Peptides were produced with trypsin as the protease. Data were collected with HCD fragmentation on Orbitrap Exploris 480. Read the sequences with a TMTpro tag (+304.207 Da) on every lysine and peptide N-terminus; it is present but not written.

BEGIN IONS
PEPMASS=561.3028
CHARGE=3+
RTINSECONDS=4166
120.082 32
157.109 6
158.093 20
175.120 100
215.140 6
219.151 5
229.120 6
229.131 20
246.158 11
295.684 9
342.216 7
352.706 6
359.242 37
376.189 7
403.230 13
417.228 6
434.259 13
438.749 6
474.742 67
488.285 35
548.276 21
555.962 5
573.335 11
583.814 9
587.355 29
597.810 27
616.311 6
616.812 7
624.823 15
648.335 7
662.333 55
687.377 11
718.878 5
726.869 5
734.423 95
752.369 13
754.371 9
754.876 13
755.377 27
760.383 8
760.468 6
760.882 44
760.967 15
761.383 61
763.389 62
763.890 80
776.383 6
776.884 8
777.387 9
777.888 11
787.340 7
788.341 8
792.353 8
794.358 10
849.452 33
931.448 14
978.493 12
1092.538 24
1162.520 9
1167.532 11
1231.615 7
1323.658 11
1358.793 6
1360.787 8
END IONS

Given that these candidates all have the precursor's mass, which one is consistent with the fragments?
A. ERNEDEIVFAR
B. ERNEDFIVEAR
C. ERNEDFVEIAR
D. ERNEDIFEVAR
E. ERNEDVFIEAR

Pick C, ERNEDFVEIAR. Matching b and y ions: 13 for A, 15 for B, 20 for C, 13 for D and 15 for E.

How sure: very strong, 99%
Identified fragments:
ion	m/z
Imm-F	120.082
y_1-H2O	157.109
y_1-NH3	158.093
y_1	175.120
internal VE	229.120
y_2-NH3	229.131
y_2	246.158
b_2^2	295.684
y_3-NH3	342.216
b_3^2	352.706
y_3	359.242
internal FVE	376.189
b_4^2	417.228
b_1	434.259
b_5^2	474.742
y_4	488.285
b_6^2	548.276
b_2-NH3	573.335
y_5	587.355
b_7^2	597.810
y_10-NH3^2	616.311
y_10-NH3^2 isotope	616.812
y_10^2	624.823
b_8^2	662.333
b_3-NH3	687.377
b_9^2	718.878
y_6	734.423
y_7	849.452
b_5-NH3	931.448
y_8	978.493
y_9	1092.538
y_10-NH3	1231.615
b_8	1323.658